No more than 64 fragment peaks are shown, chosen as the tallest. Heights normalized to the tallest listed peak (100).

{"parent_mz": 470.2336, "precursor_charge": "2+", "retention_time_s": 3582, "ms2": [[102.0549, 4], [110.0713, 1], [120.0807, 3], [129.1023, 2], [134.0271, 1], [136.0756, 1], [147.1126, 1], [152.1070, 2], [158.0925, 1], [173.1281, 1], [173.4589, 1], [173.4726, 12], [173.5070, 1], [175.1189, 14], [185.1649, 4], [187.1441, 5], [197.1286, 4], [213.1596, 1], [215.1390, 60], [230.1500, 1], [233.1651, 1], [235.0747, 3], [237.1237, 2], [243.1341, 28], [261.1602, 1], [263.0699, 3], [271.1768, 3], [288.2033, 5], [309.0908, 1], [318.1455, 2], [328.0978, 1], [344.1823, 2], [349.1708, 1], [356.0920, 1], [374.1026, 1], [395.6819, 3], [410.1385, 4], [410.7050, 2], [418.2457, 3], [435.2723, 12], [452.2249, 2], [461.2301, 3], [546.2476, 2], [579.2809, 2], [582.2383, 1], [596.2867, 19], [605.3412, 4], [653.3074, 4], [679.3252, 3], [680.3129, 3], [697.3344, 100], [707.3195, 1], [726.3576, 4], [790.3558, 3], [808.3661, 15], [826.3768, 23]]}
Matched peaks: y1 +R (175.1189); y2 +L (288.2033); y3 +F (435.2723); y4 +C(cm) (596.2867); y5 +T (697.3344); y5²⁺ (349.1708); y6 +E (826.3768); b2 +LE (243.1341); b3 +T (344.1823); y1-NH3 (158.0925); y2-NH3 (271.1768); y3-NH3 (418.2457); y5-H2O (679.3252); y5-NH3 (680.3129); y6-H2O (808.3661); a2 (215.1390); p-H2O²⁺ (461.2301); internal-FL-CO (233.1651); internal-TC(cm)-CO (235.0747); internal-FL (261.1602); internal-TC(cm) (263.0699); internal-C(cm)F (309.0908); internal-TC(cm)F (410.1385); Imm-E (102.0549); Imm-F (120.0807)
Putative IDs:
1. LETC(cm)FLR - high
Chemical formula: C41H66N10O13S
Precursor mass error: -0.5 ppm
Share of listed intensity explained: 81%
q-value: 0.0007
Order taken from the database: none

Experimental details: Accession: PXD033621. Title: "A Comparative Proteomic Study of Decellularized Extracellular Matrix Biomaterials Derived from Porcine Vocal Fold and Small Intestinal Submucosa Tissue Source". The sample was prepared from Sus scrofa. The sample: material: vocal fold; treatment: native (not decellularized). Protease: trypsin. Instrument | Orbitrap Fusion.